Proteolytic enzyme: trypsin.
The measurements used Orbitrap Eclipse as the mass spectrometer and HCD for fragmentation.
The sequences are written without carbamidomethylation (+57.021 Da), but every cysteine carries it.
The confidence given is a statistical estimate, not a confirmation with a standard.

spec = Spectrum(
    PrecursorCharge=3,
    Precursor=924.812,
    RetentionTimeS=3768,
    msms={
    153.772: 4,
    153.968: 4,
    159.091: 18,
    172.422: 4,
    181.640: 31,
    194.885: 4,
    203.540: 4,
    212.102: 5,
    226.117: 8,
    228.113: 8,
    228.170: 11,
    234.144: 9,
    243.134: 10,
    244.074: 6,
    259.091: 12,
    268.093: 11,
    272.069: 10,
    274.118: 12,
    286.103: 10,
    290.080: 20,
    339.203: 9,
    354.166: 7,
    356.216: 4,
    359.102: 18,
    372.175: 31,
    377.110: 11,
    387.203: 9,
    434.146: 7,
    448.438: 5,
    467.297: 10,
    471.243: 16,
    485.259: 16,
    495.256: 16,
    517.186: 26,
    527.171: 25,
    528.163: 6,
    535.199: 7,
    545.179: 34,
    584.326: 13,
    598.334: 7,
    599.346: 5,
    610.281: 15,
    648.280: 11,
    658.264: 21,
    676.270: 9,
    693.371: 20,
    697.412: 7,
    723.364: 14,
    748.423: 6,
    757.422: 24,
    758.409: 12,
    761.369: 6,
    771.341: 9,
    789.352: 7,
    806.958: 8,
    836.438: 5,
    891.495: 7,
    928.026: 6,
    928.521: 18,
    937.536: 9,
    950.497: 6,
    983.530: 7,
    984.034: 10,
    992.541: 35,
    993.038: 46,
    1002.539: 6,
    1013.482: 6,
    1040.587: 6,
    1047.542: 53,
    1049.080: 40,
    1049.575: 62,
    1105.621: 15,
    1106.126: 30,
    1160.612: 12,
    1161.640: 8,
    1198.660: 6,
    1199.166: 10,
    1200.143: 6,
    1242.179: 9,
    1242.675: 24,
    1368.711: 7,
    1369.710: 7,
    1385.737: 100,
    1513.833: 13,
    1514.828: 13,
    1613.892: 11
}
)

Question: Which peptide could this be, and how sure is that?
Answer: ECSWLIEEIVKPQLPNIIDNFSK
Match confidence: 0.99

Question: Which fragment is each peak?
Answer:
mz,ion
234.14,y2
495.26,y4
610.28,y5
723.36,y6
836.44,y7
950.50,y8
1047.54,y9
1160.61,y10
1385.74,y12
693.37,y12++
1513.83,y13
757.42,y13++
806.96,y14++
928.03,y16++
992.54,y17++
1049.08,y18++
1105.62,y19++
1198.66,y20++
1242.18,y21++
290.08,b2
377.11,b3
676.27,b5
789.35,b6
1368.71,y12-NH3
748.42,y13-H2O++
983.53,y17-H2O++
984.03,y17-NH3++
272.07,b2-H2O
359.10,b3-H2O
545.18,b4-H2O
658.26,b5-H2O
771.34,b6-H2O
648.28,a5
212.10,int(PN)
226.12,int(PQ)
228.17,int(VK)
243.13,int(IE)
259.09,int(EE)
274.12,int(SW)
339.20,int(PQL)
354.17,int(IEE-H2O)
356.22,int(LIE)
372.18,int(IEE)
387.20,int(SWL)
434.15,int(CSW)
467.30,int(KPQL)
471.24,int(EEIV)
485.26,int(LIEE)
159.09,immonium W
993.04,y17++ isotope
1049.58,y18++ isotope
1106.13,y19++ isotope
1199.17,y20++ isotope
1242.68,y21++ isotope
1369.71,y12-NH3 isotope
1514.83,y13 isotope

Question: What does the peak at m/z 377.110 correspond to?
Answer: m/z 377.110: b3, the first 3 residues (ECS), charge 1+.

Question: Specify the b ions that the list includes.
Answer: b2, b3, b5 and b6.

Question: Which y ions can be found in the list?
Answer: y2, y4, y5, y6, y7, y8, y9, y10, y12, y13, y14, y16, y17, y18, y19, y20 and y21.

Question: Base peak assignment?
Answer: The peak at m/z 1385.737 is assigned to y12, which represents the last 12 residues (PQLPNIIDNFSK), charge 1+.